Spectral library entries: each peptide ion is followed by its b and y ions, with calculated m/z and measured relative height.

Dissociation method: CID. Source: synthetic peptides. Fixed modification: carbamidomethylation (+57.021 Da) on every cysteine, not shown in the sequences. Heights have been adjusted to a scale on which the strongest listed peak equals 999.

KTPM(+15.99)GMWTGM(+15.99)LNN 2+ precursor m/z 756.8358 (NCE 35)
230.150 36 b2
247.104 79 y2
327.203 16 b3
360.188 78 y3
474.238 57 b4
475.217 12 b8(2+)
507.223 47 y4
531.260 20 b5
564.245 79 y5
577.246 66 b10(2+)
633.788 93 b11(2+)
662.300 244 b6
665.292 280 y6
690.809 999 b12(2+)
848.379 290 b7
851.372 274 y7
949.427 233 b8
982.412 42 y8
1006.448 48 b9
1039.434 68 y9
1153.484 208 b10
1186.469 26 y10
1266.568 262 b11
1283.522 253 y11
1380.611 20 b12
1384.569 44 y12

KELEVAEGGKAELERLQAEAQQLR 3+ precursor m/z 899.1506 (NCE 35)
258.145 6 b2
288.203 4 y2
300.174 4 b5(2+)
308.182 1 y5(2+)
371.229 23 b3
400.213 2 b7(2+)
408.222 2 y7(2+)
416.262 5 y3
457.235 2 b9(2+)
472.251 7 y8(2+)
500.271 17 b4
521.282 5 b10(2+)
544.320 12 y4
599.340 58 b5
606.844 60 y10(2+)
615.357 86 y5
621.322 6 b12(2+)
670.377 34 b6
671.365 32 y11(2+)
727.907 88 y12(2+)
742.386 17 b14(2+)
744.400 26 y6
792.429 57 y13(2+)
799.420 75 b7
815.437 52 y7
820.436 13 b15(2+)
827.947 170 y14(2+)
876.978 28 b16(2+)
891.995 23 y15(2+)
913.463 15 b9
920.505 138 y16(2+)
941.007 44 b17(2+)
943.496 34 y8
949.016 670 y17(2+)
976.526 15 b18(2+)
1013.537 407 y18(2+)
1041.047 123 b19(2+)
1041.557 123 b10
1049.056 999 y19(2+)
1056.580 35 y9
1076.566 17 b20(2+)
1098.590 582 y20(2+)
1112.595 14 b11
1140.595 19 b21(2+)
1163.111 317 y21(2+)
1204.624 11 b22(2+)
1212.681 29 y10
1219.654 346 y22(2+)
1241.637 29 b12
1261.167 53 b23(2+)
1284.175 155 y23(2+)
1341.723 2 y11
1354.721 9 b13
1454.807 4 y12
1483.764 22 b14
1583.850 3 y13
1639.865 3 b15
1752.949 1 b16
1881.008 1 b17
1897.025 1 y17

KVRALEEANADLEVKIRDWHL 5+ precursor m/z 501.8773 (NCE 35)
190.136 1 b5(3+)
228.124 6 y3(2+)
228.158 6 b4(2+)
228.171 6 b2
233.150 3 b6(3+)
269.161 15 y2
276.164 12 b7(3+)
280.489 2 y6(3+)
284.700 11 b5(2+)
323.187 5 y7(3+)
337.858 7 b9(3+)
349.221 20 b6(2+)
356.210 101 y8(3+)
361.537 12 b10(3+)
363.688 8 y5(2+)
384.272 16 b3
399.224 18 y9(3+)
413.743 32 b7(2+)
420.230 36 y6(2+)
437.574 999 b12(3+)
455.240 105 y3
455.309 105 b4
475.261 105 y11(3+)
480.588 32 b13(3+)
484.277 192 y7(2+)
513.611 77 b14(3+)
533.811 260 y8(2+)
536.955 15 y13(3+)
541.801 91 b10(2+)
556.309 5 b15(3+)
560.634 44 y14(3+)
568.393 13 b5
570.267 34 y4
594.004 4 b16(3+)
598.333 274 y9(2+)
599.315 652 b11(2+)
603.648 24 y15(3+)
646.037 31 b17(3+)
654.875 347 y10(2+)
655.857 158 b12(2+)
684.357 10 y17(3+)
684.380 10 b18(3+)
697.436 17 b6
708.036 7 y18(3+)
712.388 201 y11(2+)
720.378 57 b13(2+)
726.368 10 y5
746.406 3 b19(3+)
747.907 68 y12(2+)
793.092 12 y20(3+)
804.928 19 y13(2+)
826.478 10 b7
839.452 19 y6
840.447 14 y14(2+)
890.502 8 b16(2+)
897.515 8 b8
967.547 5 y7
968.552 4 b17(2+)
969.489 8 y16(2+)
1011.558 1 b9
1061.550 1 y18(2+)
1066.616 2 y8
1082.595 1 b10
1139.601 1 y19(2+)
1187.635 1 b20(2+)
1195.658 1 y9
1197.622 1 b11
1310.706 1 b12
1439.749 1 b13

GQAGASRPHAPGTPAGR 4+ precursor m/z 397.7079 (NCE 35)
152.092 32 y3(2+)
175.119 18 y1
186.087 209 b2
200.619 545 y4(2+)
232.140 59 y2
251.143 6 y5(2+)
257.124 71 b3
288.147 4 b9(3+)
288.488 4 y9(3+)
303.178 140 y3
311.827 16 b10(3+)
314.146 6 b4
320.839 2 y10(3+)
328.180 55 y7(2+)
344.177 5 b11(3+)
363.185 5 b12(3+)
363.188 5 b8(2+)
363.698 15 y8(2+)
385.183 350 b5
396.867 1 b13(3+)
400.230 10 y4
425.562 5 y13(3+)
429.218 13 b14(3+)
431.718 13 b9(2+)
432.228 7 y9(2+)
444.569 160 y14(3+)
467.236 62 b10(2+)
468.248 999 y15(3+)
471.904 6 b16(3+)
480.754 10 y10(2+)
501.278 20 y5
510.934 4 y16(3+)
515.763 4 b11(2+)
544.273 121 b12(2+)
558.299 6 y6
594.797 682 b13(2+)
602.321 1 y12(2+)
628.316 1 b7
655.352 9 y7
666.350 1 y14(2+)
707.353 1 b16(2+)
725.369 1 b8
726.389 1 y8
862.428 1 b9
863.448 1 y9
933.465 2 b10

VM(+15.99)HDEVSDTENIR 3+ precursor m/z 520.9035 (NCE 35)
175.119 83 y1
192.589 1 b3(2+)
201.627 3 y3(2+)
247.111 34 b2
250.102 9 b4(2+)
266.148 12 y4(2+)
288.203 115 y2
314.623 142 b5(2+)
316.672 247 y5(2+)
364.158 755 b6(2+)
374.185 221 y6(2+)
402.246 664 y3
407.674 469 b7(2+)
417.701 560 y7(2+)
465.187 999 b8(2+)
467.235 159 y8(2+)
499.197 89 b4
515.711 43 b9(2+)
531.289 825 y4
580.232 429 b10(2+)
589.270 12 y10(2+)
628.240 675 b5
632.336 803 y5
637.254 167 b11(2+)
657.800 28 y11(2+)
693.796 150 b12(2+)
727.308 994 b6
731.317 41 y12(2+)
747.363 546 y6
814.340 274 b7
834.395 614 y7
929.367 164 b8
933.464 23 y8
1030.415 18 b9
1159.457 6 b10
1177.533 1 y10
1273.500 4 b11

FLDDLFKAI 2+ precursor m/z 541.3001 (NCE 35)
203.139 134 y2
239.655 1 y4(2+)
261.160 280 b2
296.197 1 y5(2+)
331.234 165 y3
353.710 1 y6(2+)
376.187 126 b3
411.224 3 y7(2+)
440.234 20 b7(2+)
467.766 19 y8(2+)
475.753 133 b8(2+)
478.302 322 y4
491.214 141 b4
591.386 109 y5
604.298 150 b5
706.413 159 y6
751.366 193 b6
821.440 999 y7
879.461 241 b7
934.524 42 y8
950.498 381 b8

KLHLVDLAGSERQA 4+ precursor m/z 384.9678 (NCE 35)
127.087 4 b3(3+)
190.126 10 b3(2+)
218.114 19 y2
236.146 1 b6(3+)
242.186 24 b2
246.668 45 b4(2+)
252.132 38 y4(2+)
273.841 64 b7(3+)
295.648 227 y5(2+)
296.202 220 b5(2+)
297.520 169 b8(3+)
316.527 127 b9(3+)
324.159 291 y6(2+)
345.538 328 b10(3+)
374.215 343 y3
379.245 30 b3
388.552 23 b11(3+)
410.258 600 b7(2+)
416.220 10 y8(2+)
432.562 12 y12(3+)
440.586 151 b12(3+)
445.777 981 b8(2+)
470.256 46 y13(3+)
474.287 624 b9(2+)
483.272 999 b13(3+)
492.329 43 b4
503.257 318 y4
517.803 260 b10(2+)
523.267 13 y10(2+)
582.325 7 b11(2+)
590.289 40 y5
591.398 24 b5
647.311 85 y6
648.339 32 y12(2+)
660.375 8 b12(2+)
706.425 17 b6
718.348 1 y7
724.404 3 b13(2+)
819.509 10 b7
831.432 1 y8
890.546 4 b8

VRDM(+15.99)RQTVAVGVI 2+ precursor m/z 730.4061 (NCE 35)
231.170 10 y2
256.177 118 b2
288.192 9 y3
371.204 872 b3
387.260 21 y4
401.703 14 b6(2+)
452.227 45 b7(2+)
458.297 24 y5
501.761 55 b8(2+)
518.239 33 b4
537.280 187 b9(2+)
545.308 6 y10(2+)
557.366 92 y6
586.814 211 b10(2+)
602.821 29 y11(2+)
615.325 355 b11(2+)
658.413 36 y7
664.859 594 b12(2+)
674.340 999 b5
680.872 102 y12(2+)
786.472 24 y8
802.399 21 b6
903.447 13 b7
942.573 51 y9
1002.515 12 b8
1073.552 14 b9
1089.609 759 y10
1172.620 3 b10
1204.635 93 y11
1229.642 3 b11
1328.710 1 b12
1360.737 1 y12